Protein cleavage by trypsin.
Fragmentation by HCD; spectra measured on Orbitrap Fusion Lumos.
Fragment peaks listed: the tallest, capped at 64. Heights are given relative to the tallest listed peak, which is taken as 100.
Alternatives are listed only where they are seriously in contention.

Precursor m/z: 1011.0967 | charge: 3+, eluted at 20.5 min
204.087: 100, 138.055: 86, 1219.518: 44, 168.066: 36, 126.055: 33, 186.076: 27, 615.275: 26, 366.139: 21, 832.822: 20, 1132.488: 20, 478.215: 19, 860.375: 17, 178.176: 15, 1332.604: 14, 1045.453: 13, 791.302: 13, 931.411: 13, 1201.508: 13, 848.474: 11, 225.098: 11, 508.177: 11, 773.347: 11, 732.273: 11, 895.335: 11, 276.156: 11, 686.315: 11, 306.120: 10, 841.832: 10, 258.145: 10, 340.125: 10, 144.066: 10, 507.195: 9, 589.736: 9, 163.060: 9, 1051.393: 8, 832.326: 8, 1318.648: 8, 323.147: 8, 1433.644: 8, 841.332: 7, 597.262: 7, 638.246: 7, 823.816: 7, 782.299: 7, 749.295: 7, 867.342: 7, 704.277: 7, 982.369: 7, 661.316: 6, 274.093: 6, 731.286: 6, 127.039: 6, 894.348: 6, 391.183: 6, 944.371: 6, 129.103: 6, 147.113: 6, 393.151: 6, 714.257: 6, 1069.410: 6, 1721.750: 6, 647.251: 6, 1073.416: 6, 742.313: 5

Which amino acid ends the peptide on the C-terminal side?
Lysine (K).

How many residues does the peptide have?
The peptide has 29 residues.

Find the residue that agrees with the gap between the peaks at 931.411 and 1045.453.
Here the gap is 114.042, a match for asparagine (N) with its residue mass of 114.043.

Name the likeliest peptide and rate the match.
QGHSDSHYSSHSSSNTLSSNASSAHSDEK
ID confidence: very strong

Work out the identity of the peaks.
1219.518 = y12, 615.275 = y5, 1132.488 = y11, 478.215 = y4, 860.375 = y8, 1332.604 = y13, 1045.453 = y10, 791.302 = b15-NH3²⁺, 931.411 = y9, 1201.508 = y12-H2O, 225.098 = internal-HS, 508.177 = b5-NH3, 773.347 = y7, 732.273 = b7-NH3, 895.335 = b8-NH3, 276.156 = y2, 686.315 = y6, 306.120 = b3-NH3, 841.832 = b16-NH3²⁺, 258.145 = y2-H2O, 340.125 = internal-HSD, 507.195 = b5-H2O, 323.147 = b3, 1433.644 = y14, 841.332 = b16-H2O²⁺, 597.262 = y5-H2O, 749.295 = b7, 982.369 = b9-NH3, 731.286 = b7-H2O, 894.348 = b8-H2O, 391.183 = y3, 129.103 = y1-H2O, 147.113 = y1, 393.151 = b4-NH3, 1721.750 = y17, 647.251 = b12-NH3²⁺

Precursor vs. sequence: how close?
Expected m/z 1011.0930; deviation +3.7 ppm.